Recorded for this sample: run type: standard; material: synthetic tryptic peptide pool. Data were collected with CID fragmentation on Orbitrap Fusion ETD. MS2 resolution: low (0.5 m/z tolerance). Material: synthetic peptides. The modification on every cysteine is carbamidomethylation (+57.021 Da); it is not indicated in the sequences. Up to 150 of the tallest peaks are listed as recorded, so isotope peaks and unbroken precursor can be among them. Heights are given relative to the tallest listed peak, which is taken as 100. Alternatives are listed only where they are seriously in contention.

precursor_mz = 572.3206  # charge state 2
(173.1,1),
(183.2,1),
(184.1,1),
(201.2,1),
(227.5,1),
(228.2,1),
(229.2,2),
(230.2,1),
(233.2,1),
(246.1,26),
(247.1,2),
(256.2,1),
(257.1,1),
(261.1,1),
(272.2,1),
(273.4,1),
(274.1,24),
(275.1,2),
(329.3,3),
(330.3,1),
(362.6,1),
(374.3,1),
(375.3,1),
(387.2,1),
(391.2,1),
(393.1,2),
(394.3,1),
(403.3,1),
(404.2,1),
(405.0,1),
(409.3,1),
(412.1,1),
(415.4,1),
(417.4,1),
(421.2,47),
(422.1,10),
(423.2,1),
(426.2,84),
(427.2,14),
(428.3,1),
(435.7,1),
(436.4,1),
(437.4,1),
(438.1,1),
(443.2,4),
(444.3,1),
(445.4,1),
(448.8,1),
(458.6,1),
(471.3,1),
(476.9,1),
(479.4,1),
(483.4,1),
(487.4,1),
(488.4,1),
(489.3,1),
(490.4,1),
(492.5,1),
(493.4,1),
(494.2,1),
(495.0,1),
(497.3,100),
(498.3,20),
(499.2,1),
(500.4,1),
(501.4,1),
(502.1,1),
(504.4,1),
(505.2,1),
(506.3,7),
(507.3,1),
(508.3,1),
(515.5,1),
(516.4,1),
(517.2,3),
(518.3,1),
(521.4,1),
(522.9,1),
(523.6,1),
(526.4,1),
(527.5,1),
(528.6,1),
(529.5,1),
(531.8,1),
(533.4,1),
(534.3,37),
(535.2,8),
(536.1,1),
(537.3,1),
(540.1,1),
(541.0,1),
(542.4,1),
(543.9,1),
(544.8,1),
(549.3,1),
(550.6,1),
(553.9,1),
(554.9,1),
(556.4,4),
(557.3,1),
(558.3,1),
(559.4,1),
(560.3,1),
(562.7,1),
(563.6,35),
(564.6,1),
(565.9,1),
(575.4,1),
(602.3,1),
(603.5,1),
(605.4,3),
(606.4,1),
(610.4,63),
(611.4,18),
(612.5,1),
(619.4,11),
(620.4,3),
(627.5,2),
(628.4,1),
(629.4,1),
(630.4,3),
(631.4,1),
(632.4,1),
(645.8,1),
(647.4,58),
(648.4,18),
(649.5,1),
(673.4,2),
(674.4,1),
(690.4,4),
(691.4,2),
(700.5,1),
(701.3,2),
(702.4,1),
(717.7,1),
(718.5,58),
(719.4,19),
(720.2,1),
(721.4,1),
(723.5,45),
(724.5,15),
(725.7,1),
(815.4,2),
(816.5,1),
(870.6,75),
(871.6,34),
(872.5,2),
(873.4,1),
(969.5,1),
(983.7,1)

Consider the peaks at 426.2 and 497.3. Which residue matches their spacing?
The two peaks differ by 71.1; this matches alanine (A), residue mass 71.0.

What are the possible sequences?
CLFLLAPGPR (confidence 99%)

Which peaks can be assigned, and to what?
246.1 -> a2, 274.1 -> b2, 329.3 -> y3, 421.2 -> b3, 422.1 -> b3 isotope, 426.2 -> y4, 427.2 -> y4 isotope, 497.3 -> y5, 498.3 -> y5 isotope, 506.3 -> a4, 517.2 -> b4-NH3, 518.3 -> b4-NH3 isotope, 534.3 -> b4, 535.2 -> b4 isotope, 563.6 -> precursor-H2O++, 610.4 -> y6, 611.4 -> y6 isotope, 619.4 -> a5, 630.4 -> b5-NH3, 631.4 -> b5-NH3 isotope, 647.4 -> b5, 648.4 -> b5 isotope, 690.4 -> a6, 718.5 -> b6, 719.4 -> b6 isotope, 723.5 -> y7, 724.5 -> y7 isotope, 870.6 -> y8, 871.6 -> y8 isotope

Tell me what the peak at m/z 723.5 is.
At m/z 723.5: y7, corresponding to the last 7 residues (LLAPGPR), charge 1+.